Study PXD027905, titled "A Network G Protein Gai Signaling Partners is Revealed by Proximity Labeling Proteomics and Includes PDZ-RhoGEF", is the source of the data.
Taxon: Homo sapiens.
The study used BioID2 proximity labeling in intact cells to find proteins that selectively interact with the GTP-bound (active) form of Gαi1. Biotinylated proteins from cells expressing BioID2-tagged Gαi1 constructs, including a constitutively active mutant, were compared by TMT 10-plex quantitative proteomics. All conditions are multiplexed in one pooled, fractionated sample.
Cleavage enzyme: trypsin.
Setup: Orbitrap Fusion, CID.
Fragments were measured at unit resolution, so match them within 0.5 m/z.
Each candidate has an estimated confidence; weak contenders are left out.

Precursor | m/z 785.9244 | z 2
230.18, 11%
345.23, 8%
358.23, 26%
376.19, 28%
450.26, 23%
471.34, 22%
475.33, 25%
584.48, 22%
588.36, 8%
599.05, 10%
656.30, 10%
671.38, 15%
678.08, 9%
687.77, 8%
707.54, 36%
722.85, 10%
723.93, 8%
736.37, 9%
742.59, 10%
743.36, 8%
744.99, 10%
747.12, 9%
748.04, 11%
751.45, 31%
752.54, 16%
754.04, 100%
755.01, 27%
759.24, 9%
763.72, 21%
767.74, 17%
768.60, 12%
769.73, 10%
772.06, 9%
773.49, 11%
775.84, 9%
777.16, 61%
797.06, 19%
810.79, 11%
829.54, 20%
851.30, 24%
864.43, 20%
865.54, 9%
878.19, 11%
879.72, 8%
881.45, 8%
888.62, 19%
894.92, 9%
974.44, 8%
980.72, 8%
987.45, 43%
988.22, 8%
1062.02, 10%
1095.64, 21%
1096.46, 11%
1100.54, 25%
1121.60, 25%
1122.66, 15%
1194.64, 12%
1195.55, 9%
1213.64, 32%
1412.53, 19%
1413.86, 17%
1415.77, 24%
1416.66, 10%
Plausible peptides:
#1 [+229.1629]-QLLSASYEFQR (0.99)
Elemental formula: C68[13C]4H112N17[15N]O21
Intensity explained: 29%
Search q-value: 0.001
Source protein: m-AAA protease-interacting protein 1, mitochondrial (MAIP1, Q8WWC4)
Precursor neutral mass: 1569.834 Da
Stretches of unproven order: A5-S6, Y7-E8, F9-R11
Peaks accounted for:
230.18, 11% unassigned
345.23, 8% unassigned
358.23, 26% b1
376.19, 28% unassigned
450.26, 23% y3
471.34, 22% b2
475.33, 25% unassigned
584.48, 22% b3
588.36, 8% unassigned
599.05, 10% unassigned
656.30, 10% unassigned
671.38, 15% b4
678.08, 9% unassigned
687.77, 8% unassigned
707.54, 36% unassigned
722.85, 10% unassigned
723.93, 8% unassigned
736.37, 9% unassigned
742.59, 10% unassigned
743.36, 8% unassigned
744.99, 10% unassigned
747.12, 9% unassigned
748.04, 11% unassigned
751.45, 31% unassigned
752.54, 16% unassigned
754.04, 100% unassigned
755.01, 27% unassigned
759.24, 9% unassigned
763.72, 21% unassigned
767.74, 17% unassigned
768.60, 12% unassigned
769.73, 10% unassigned
772.06, 9% unassigned
773.49, 11% unassigned
775.84, 9% unassigned
777.16, 61% precursor-H2O^2
797.06, 19% unassigned
810.79, 11% unassigned
829.54, 20% b6
851.30, 24% unassigned
864.43, 20% unassigned
865.54, 9% unassigned
878.19, 11% unassigned
879.72, 8% unassigned
881.45, 8% unassigned
888.62, 19% unassigned
894.92, 9% unassigned
974.44, 8% unassigned
980.72, 8% unassigned
987.45, 43% y8
988.22, 8% unassigned
1062.02, 10% unassigned
1095.64, 21% unassigned
1096.46, 11% unassigned
1100.54, 25% y9
1121.60, 25% b8
1122.66, 15% b8 iso1
1194.64, 12% unassigned
1195.55, 9% unassigned
1213.64, 32% y10
1412.53, 19% unassigned
1413.86, 17% unassigned
1415.77, 24% unassigned
1416.66, 10% unassigned